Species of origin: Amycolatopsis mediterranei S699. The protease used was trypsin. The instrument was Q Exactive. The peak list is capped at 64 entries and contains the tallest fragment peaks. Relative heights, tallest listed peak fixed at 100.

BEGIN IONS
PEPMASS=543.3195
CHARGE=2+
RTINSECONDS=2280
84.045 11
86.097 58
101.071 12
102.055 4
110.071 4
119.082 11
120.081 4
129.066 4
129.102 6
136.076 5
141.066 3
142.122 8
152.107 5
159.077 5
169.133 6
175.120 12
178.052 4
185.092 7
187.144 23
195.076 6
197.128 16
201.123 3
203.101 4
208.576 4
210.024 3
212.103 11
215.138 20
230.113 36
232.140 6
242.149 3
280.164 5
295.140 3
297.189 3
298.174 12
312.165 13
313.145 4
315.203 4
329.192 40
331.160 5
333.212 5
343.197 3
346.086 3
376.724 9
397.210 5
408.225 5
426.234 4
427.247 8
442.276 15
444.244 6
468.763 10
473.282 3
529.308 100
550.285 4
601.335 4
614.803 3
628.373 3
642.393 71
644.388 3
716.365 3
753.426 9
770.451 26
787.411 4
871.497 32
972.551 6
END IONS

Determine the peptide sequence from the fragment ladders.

Precursor (2+) at m/z 543.3195: neutral mass 1084.624 Da.

y series, C-terminal residue first, counted from water plus a proton (19.018):
y1 175.120: +156.102 = R
y2 232.140: +57.020 = G
y3 329.192: +97.052 = P
y4 442.276: +113.084 = L/I
y5 529.308: +87.032 = S
y6 642.393: +113.085 = L/I
y7 770.451: +128.058 = Q
y8 871.497: +101.046 = T
y9 972.551: +101.054 = T
From the final y ion to the full peptide (MH+): 113.08 = L/I

b-ion ladder, read starting at the N-terminus, from a single proton (1.007):
b2 215.138: +214.131 = tentatively L/I + T, order unknown
b4 444.244: +229.106 = tentatively Q + T, order unknown

The spectrum is assigned to LTTQISLPGR, calculated mass 1084.624 Da. The steps do not tell L from I, so the letters chosen there are not shown by the ladders.

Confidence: confident
Annotation: y5 529.308, y6 642.393, L/I immonium 86.097, y3 329.192, int TQ 230.113, y8 871.497, y7 770.451, a2 187.144, b2 215.138, b2-H2O 197.128, y4 442.276, y3-NH3 312.165, y1 175.120, Q immonium 101.071, b3-H2O 298.174, Q-NH3 immonium 84.045, int TQ-H2O 212.103, y7-NH3 753.426, y7-H2O++ 376.724, y8-H2O++ 427.247, int TT-H2O 185.092, y9 972.551, b4 444.244, y2 232.140, int TTQ 331.160, int TT 203.101, b4-H2O 426.234, int IS 201.123, int QI 242.149, int TQI 343.197